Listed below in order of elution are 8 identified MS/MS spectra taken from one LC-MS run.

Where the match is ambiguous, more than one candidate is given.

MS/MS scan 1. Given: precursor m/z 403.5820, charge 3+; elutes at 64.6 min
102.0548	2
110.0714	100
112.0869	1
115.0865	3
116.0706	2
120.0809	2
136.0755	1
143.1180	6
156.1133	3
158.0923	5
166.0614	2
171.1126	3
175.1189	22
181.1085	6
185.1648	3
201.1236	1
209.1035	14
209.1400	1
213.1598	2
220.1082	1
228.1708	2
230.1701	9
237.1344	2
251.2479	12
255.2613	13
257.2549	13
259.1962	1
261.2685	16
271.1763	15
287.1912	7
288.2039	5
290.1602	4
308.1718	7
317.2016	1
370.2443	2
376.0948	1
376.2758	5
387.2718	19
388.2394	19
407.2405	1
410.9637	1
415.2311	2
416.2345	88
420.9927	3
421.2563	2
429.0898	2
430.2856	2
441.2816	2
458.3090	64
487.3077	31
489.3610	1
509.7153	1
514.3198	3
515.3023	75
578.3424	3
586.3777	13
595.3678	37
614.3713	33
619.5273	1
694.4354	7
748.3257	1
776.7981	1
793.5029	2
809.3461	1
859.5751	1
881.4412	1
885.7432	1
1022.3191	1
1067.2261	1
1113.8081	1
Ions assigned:
102.0548  Imm-E
110.0714  Imm-H
112.0869  Imm-R-NH3
143.1180  int. AV-CO
158.0923  y1-NH3
171.1126  int. AV
175.1189  y1
181.1085  int. HA-CO
185.1648  int. VI-CO
209.1035  int. HA
209.1400  int. VH-CO
213.1598  int. VI
230.1701  cleaved tag
237.1344  int. VH
259.1962  a1
271.1763  y2-NH3
287.1912  b1
288.2039  y2
308.1718  int. VHA
370.2443  y3-NH3
387.2718  y3
388.2394  a2
407.2405  int. VVHA
416.2345  b2
421.2563  int. HAVI
441.2816  y4-NH3
458.3090  y4
487.3077  a3
515.3023  b3
578.3424  y5-NH3
586.3777  a4
595.3678  y5
614.3713  b4
694.4354  y6
793.5029  y7
Possible identities: {"[+229.1629]-GEVVHAVIR": 0.99}
Bond coverage: 8 of 8; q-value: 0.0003

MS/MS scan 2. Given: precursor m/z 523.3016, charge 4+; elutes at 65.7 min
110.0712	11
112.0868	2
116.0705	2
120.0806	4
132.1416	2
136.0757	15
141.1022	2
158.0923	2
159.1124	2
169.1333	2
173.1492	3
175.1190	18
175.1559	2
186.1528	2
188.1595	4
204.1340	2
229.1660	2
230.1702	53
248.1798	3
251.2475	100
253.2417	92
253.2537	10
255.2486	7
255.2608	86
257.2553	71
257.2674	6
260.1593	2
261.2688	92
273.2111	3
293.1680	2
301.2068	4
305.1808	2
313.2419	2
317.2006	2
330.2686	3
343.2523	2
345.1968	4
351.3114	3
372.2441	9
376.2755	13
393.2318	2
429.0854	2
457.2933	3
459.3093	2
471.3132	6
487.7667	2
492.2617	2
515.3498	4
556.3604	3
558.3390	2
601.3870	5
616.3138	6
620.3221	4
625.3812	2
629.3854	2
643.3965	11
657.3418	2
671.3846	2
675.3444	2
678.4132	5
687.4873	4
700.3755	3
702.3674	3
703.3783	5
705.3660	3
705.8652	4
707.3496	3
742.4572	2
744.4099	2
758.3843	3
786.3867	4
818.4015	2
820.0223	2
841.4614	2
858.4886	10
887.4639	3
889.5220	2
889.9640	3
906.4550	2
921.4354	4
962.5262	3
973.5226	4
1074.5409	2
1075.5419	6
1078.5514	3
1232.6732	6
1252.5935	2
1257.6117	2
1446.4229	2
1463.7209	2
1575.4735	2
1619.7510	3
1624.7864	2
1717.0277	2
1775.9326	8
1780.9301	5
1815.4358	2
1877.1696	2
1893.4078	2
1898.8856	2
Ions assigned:
112.0868  Imm-R-NH3
136.0757  Imm-Y
158.0923  y1-NH3
175.1190  y1
230.1702  cleaved tag
273.2111  a1
301.2068  b1
372.2441  b2
471.3132  b3
515.3498  y2-NH3
558.3390  b4
678.4132  y3-NH3
841.4614  y4-NH3
858.4886  y4
973.5226  y5
1232.6732  b8
Possible identities: {"[+229.1629]-AAVSSK[+229.1629]DDYYK[+229.1629]R": 0.90}
Bond coverage: 7 of 11; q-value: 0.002

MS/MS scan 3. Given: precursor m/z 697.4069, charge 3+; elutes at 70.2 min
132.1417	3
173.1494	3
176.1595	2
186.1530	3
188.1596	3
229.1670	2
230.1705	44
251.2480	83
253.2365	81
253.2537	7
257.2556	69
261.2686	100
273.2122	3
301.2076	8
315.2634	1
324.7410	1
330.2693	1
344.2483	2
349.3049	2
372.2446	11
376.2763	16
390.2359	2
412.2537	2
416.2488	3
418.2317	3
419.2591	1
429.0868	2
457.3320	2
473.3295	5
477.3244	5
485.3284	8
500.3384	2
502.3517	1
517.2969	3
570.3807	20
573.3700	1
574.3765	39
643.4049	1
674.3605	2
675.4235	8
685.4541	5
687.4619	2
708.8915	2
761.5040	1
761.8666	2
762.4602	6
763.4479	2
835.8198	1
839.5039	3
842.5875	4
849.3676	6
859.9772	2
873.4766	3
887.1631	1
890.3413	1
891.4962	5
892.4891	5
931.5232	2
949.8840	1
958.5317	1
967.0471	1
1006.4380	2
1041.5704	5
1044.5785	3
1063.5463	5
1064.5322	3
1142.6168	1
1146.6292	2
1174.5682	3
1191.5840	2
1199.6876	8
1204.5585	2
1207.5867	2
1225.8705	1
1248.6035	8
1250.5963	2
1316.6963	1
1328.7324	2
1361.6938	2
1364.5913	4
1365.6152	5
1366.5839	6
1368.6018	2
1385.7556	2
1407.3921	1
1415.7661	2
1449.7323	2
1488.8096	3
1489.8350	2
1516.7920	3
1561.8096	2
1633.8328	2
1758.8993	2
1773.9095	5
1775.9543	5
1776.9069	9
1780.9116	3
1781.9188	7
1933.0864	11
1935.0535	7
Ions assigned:
230.1705  cleaved tag
273.2122  a1
301.2076  b1
344.2483  a2
372.2446  b2
376.2763  y1
457.3320  a3
477.3244  y2
485.3284  b3
574.3765  y3
675.4235  y4
762.4602  y5
842.5875  b4
859.9772  y12 2+
873.4766  y6-H2O
891.4962  y6
1063.5463  y8
1174.5682  y9-NH3
Possible identities: {"[+229.1629]-AALK[+229.1629]GQGDESTPTK[+229.1629]": 0.99}
Bond coverage: 11 of 13; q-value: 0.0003

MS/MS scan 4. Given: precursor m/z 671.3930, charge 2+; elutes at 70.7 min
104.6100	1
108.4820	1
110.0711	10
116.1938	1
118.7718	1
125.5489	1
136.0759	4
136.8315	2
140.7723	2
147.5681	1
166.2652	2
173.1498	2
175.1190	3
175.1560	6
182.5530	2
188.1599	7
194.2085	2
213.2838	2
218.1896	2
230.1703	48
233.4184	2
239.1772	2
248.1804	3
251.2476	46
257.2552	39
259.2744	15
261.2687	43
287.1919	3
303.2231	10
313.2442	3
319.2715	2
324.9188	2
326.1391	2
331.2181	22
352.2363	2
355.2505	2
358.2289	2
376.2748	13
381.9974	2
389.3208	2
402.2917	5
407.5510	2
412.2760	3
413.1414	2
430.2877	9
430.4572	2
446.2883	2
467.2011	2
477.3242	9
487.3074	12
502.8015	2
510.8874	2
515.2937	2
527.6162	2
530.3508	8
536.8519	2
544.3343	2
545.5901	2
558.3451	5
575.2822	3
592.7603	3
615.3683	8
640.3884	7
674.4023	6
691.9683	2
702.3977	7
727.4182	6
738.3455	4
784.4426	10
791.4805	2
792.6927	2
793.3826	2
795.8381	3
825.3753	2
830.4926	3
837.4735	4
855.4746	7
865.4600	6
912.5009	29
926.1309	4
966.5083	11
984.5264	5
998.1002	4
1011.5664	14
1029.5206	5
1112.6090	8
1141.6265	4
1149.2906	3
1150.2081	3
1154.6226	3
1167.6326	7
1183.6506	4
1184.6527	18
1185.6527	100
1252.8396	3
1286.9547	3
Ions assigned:
136.0759  Imm-Y
230.1703  cleaved tag
303.2231  a1
331.2181  b1
376.2748  y1
402.2917  a2
412.2760  b2-H2O
430.2877  b2
477.3242  y2
487.3074  b3
530.3508  a4
558.3451  b4
615.3683  b5
640.3884  y3
674.4023  a6
702.3977  b6
727.4182  y4
784.4426  y5
837.4735  y6-H2O
855.4746  y6
865.4600  b7
912.5009  y7
966.5083  b8
1011.5664  y8
Possible identities: {"[+229.1629]-TVGAGSYTK[+229.1629]": 0.99}
Bond coverage: 8 of 8; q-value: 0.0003

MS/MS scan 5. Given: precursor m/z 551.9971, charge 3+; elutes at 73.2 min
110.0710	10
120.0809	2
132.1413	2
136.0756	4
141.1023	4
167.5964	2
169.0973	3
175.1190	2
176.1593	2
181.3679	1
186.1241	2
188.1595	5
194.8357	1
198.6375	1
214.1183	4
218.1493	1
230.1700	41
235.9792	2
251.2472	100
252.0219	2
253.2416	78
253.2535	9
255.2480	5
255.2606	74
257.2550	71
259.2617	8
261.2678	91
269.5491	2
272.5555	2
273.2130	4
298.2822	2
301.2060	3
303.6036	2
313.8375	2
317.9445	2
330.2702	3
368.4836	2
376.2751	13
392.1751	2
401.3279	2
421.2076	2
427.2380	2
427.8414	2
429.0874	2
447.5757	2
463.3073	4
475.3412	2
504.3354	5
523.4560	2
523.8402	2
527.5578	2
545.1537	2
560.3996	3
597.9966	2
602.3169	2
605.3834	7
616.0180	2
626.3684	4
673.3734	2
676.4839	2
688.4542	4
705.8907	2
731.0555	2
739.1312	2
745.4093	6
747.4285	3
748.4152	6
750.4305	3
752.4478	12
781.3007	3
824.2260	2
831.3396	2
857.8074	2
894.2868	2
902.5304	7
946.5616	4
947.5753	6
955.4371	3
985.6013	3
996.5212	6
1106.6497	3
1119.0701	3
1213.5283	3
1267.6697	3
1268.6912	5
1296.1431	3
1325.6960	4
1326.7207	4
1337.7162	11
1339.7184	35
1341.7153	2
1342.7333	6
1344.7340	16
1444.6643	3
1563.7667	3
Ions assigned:
120.0809  Imm-F
230.1700  cleaved tag
273.2130  a1
301.2060  b1
376.2751  y1
504.3354  y2
605.3834  y3
752.4478  y4
902.5304  b4
996.5212  y6
Possible identities: {"[+229.1629]-AK[+229.1629]EDFTQK[+229.1629]": 0.90}
Bond coverage: 6 of 7; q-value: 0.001

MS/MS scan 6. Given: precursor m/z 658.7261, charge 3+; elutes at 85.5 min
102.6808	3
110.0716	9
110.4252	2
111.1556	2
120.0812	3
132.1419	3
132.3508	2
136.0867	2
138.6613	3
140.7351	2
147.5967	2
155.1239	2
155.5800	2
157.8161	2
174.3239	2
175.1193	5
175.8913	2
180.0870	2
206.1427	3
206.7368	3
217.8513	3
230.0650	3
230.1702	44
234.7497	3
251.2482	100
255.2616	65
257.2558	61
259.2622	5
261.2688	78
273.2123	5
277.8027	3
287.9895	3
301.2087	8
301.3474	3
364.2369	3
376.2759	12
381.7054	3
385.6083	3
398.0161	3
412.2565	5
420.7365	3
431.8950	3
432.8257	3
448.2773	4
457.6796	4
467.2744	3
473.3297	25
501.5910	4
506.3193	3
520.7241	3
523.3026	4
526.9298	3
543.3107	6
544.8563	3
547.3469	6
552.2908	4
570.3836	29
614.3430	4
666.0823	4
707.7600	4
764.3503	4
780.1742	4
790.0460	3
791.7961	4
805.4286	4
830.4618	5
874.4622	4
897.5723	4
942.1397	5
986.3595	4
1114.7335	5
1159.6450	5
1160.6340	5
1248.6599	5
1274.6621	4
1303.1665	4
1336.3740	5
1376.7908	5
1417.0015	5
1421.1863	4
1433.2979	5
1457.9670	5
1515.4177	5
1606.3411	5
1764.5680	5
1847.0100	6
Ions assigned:
120.0812  Imm-F
230.1702  cleaved tag
273.2123  a1
301.2087  b1
376.2759  y1
448.2773  b2
473.3297  y2
547.3469  b3
570.3836  y3
805.4286  b5
Possible identities: {"[+229.1629]-AFVEENK[+229.1629]QPPK[+229.1629]": 0.90}
Bond coverage: 7 of 10; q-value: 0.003

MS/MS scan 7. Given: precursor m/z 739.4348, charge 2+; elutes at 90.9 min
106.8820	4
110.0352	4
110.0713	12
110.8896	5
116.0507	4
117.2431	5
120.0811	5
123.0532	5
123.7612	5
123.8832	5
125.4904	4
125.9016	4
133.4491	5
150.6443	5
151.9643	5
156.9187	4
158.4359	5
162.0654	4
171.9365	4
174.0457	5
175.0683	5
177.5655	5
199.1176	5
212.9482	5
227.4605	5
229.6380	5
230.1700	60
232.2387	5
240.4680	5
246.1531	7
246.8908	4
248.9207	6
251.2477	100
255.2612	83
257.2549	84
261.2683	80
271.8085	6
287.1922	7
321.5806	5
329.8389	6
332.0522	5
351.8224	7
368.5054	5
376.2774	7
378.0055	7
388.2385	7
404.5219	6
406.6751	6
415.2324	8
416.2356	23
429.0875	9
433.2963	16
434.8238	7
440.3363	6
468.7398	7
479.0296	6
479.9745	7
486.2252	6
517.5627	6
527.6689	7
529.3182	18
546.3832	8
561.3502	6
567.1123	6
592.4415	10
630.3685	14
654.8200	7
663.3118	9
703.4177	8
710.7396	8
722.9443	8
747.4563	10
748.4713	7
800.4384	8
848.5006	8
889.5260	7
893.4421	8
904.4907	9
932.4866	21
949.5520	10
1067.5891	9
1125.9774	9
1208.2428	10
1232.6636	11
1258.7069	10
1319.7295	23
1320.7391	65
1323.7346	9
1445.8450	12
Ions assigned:
230.1700  cleaved tag
287.1922  b1
376.2774  y1
388.2385  a2
416.2356  b2
433.2963  y2
529.3182  b3
546.3832  y3
630.3685  b4
747.4563  y5
800.4384  b6-H2O
848.5006  y6
904.4907  a7
932.4866  b7
949.5520  y7
Possible identities: {"[+229.1629]-GEITTSNLGK[+229.1629]": 0.90}
Bond coverage: 8 of 9; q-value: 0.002

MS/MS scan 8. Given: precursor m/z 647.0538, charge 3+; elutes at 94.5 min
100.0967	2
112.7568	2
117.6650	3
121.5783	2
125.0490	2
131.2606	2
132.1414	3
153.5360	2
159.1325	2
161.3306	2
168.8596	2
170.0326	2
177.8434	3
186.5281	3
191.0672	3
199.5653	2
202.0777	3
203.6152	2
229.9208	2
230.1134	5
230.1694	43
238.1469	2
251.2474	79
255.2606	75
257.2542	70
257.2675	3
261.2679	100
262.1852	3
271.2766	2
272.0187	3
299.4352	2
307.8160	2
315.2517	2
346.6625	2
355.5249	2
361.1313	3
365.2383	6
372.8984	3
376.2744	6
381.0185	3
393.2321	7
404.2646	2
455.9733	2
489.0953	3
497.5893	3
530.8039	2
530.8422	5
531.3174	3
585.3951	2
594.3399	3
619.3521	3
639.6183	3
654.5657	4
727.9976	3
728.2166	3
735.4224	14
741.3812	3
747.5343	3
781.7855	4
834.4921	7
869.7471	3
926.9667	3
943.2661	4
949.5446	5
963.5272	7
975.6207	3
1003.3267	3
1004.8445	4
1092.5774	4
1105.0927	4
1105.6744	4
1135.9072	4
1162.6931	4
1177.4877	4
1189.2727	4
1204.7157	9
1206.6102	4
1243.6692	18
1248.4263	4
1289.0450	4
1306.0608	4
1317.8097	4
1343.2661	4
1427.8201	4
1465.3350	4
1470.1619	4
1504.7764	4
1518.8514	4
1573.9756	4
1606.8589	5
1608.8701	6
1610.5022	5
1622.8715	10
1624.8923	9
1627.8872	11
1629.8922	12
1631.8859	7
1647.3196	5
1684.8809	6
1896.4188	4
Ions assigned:
230.1694  cleaved tag
365.2383  a1
376.2744  y1
393.2321  b1
594.3399  a3
735.4224  b4
834.4921  b5
963.5272  b6
1092.5774  b7
1105.6744  y5
1204.7157  y6
1206.6102  b8
1317.8097  y7
Possible identities: {"[+229.1629]-YTQLVEENK[+229.1629]K[+229.1629]": 0.90}
Bond coverage: 8 of 9; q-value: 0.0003

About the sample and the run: The sample derives from Mytilus galloprovincialis. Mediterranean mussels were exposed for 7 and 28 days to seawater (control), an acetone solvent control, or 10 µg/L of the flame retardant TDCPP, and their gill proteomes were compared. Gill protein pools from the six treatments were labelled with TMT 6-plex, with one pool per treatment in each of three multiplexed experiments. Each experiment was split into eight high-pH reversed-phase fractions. Enzyme used for proteolysis: trypsin. Data acquired on LTQ Orbitrap Elite.